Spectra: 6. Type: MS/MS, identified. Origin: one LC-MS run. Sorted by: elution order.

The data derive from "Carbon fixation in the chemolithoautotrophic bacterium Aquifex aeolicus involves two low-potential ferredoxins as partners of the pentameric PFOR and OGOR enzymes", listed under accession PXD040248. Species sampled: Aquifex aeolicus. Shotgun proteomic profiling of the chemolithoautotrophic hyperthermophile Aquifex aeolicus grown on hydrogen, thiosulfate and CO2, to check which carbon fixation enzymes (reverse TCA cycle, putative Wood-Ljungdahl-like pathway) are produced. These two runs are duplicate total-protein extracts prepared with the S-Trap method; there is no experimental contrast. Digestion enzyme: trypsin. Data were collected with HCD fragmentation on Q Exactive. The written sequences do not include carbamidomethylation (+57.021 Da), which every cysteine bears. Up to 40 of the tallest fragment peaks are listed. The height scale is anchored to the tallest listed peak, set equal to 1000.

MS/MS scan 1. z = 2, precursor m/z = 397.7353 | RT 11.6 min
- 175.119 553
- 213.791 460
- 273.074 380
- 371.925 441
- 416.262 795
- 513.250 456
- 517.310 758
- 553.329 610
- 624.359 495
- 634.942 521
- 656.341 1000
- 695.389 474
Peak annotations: y1 = 175.119, y3 = 416.262, y5 = 624.359
Best candidate: VAAHIQR [99%]

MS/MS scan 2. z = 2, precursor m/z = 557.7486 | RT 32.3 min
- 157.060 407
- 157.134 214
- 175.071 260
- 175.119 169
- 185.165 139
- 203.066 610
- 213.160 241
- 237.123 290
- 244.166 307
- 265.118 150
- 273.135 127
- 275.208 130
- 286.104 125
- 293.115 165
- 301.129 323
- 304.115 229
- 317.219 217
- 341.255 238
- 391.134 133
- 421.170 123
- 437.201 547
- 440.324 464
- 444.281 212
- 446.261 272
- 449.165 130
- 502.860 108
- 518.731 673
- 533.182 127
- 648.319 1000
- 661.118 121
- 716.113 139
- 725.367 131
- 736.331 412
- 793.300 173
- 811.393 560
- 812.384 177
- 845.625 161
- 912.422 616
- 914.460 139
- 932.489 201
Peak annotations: y3 = 317.219, y4 = 446.261, y6 = 648.319, y7 = 811.393, y8 = 912.422, b2 = 203.066, b3 = 304.115, b3-H2O = 286.104, b4-H2O = 449.165, a2 = 175.071
Best candidate: SDTYSDEGIK [99%]

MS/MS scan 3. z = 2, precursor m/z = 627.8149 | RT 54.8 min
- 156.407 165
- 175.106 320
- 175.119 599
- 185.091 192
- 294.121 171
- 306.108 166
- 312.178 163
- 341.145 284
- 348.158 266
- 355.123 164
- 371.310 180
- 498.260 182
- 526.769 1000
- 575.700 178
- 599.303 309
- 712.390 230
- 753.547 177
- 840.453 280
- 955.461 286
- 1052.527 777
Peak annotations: y1 = 175.119, y2 = 312.178, y3 = 498.260, y4 = 599.303, y5 = 712.390, y6 = 840.453, y7 = 955.461, y8 = 1052.527, y8²⁺ = 526.769, b2-H2O = 185.091, a2 = 175.106, int PDQ = 341.145
Best candidate: TTPDQITWHR [99%]

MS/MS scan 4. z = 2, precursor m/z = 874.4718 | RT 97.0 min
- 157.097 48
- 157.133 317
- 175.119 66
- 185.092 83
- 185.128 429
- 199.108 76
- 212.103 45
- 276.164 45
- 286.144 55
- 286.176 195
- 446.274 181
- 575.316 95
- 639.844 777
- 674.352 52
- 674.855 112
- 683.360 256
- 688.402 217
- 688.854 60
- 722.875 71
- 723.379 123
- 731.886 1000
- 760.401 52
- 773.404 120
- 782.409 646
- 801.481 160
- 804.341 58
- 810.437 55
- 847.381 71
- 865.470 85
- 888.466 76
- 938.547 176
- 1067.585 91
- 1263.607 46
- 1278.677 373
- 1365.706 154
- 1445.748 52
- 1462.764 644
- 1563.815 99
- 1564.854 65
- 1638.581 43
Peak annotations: y1 = 175.119, y2 = 276.164, y4 = 446.274, y5 = 575.316, y6 = 688.402, y7 = 801.481, y8 = 938.547, y9 = 1067.585, y11 = 1278.677, y11²⁺ = 639.844, y12 = 1365.706, y12²⁺ = 683.360, y13 = 1462.764, y13²⁺ = 731.886, y14 = 1563.815, y14²⁺ = 782.409, b2 = 185.128, b3 = 286.176, y12-H2O²⁺ = 674.352, y12-NH3²⁺ = 674.855, y13-NH3 = 1445.748, y13-H2O²⁺ = 722.875, y13-NH3²⁺ = 723.379, y14-H2O²⁺ = 773.404, a2 = 157.133, prec-H2O²⁺ = 865.470, int PS-CO = 157.097, int PS = 185.092, int TP = 199.108, int PN = 212.103
Best candidate: AITPSPNEHILEGITR [99%]

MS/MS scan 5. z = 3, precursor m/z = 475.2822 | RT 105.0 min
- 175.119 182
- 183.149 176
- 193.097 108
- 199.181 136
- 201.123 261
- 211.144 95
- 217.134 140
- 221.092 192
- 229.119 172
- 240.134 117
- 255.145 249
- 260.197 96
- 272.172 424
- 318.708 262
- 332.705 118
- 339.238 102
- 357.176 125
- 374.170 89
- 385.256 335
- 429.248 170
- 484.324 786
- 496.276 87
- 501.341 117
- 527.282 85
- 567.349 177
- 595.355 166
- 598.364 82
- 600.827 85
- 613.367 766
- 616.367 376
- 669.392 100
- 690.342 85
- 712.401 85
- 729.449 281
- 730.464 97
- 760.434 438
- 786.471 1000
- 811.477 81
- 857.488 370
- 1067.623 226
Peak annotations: y1 = 175.119, y2 = 272.172, y3 = 385.256, y4 = 484.324, y5 = 613.367, y6 = 760.434, y7 = 857.488, y7²⁺ = 429.248, y9 = 1067.623, y10²⁺ = 598.364, b2 = 229.119, b5 = 567.349, b6²⁺ = 332.705, b7 = 811.477, y2-NH3 = 255.145, y5-H2O = 595.355, a2 = 201.123, int PL-CO = 183.149, int PL = 211.144, int KPL = 339.238, int PFE = 374.170
Best candidate: VEKPLPFEVLPR [99%]

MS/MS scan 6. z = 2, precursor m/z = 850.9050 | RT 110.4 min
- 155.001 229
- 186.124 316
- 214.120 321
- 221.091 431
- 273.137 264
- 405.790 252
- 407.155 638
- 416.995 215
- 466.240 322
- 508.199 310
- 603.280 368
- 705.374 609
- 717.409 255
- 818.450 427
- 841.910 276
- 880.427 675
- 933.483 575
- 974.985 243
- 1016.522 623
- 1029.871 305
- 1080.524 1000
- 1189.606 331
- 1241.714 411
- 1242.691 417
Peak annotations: y7 = 705.374, y8 = 818.450, y9 = 933.483, y10 = 1080.524, b2 = 221.091, b4 = 407.155, b5 = 508.199, y10-CH4SO = 1016.522, b6-H2O = 603.280, prec-H2O²⁺ = 841.910
Best candidate: YGADTIM[+15.9949]DLSTGEAIK [90%]